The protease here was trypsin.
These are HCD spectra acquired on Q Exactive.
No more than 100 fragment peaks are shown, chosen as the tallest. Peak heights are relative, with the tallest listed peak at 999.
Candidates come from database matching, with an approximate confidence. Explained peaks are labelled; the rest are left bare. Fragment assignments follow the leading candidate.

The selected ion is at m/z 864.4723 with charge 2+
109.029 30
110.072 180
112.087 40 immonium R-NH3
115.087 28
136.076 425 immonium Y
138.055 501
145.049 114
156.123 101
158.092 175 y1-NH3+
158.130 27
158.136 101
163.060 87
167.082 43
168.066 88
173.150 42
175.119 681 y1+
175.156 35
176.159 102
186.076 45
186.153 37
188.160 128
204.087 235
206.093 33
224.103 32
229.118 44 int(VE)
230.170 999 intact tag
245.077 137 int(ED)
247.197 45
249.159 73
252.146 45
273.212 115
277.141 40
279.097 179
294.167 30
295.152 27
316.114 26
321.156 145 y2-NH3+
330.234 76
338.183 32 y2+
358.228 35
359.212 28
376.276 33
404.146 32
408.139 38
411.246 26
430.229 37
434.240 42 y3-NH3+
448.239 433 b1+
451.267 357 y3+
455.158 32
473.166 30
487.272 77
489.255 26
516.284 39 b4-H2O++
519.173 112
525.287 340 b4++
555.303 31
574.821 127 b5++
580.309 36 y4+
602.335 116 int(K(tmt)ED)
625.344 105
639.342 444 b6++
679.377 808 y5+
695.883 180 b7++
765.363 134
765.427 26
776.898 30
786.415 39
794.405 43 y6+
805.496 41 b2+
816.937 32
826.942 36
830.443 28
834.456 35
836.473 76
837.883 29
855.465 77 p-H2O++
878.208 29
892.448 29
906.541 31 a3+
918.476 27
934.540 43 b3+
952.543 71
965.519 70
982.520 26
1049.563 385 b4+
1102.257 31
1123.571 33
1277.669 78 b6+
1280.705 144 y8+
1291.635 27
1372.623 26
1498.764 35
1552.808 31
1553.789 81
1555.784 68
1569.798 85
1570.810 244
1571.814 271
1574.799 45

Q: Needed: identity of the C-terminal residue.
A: That is arginine (R).

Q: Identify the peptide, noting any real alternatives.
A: {"(tmt)-W(diox)K(tmt)EDVELYR": "90%"}

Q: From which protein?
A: Apolipoprotein A-I (Apoa1, Q00623), residues 131 to 139.

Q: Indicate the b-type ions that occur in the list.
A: b1, b2, b3, b4, b5, b6 and b7.

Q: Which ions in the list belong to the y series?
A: y1, y2, y3, y4, y5, y6 and y8.

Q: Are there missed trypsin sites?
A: 1 (after K2).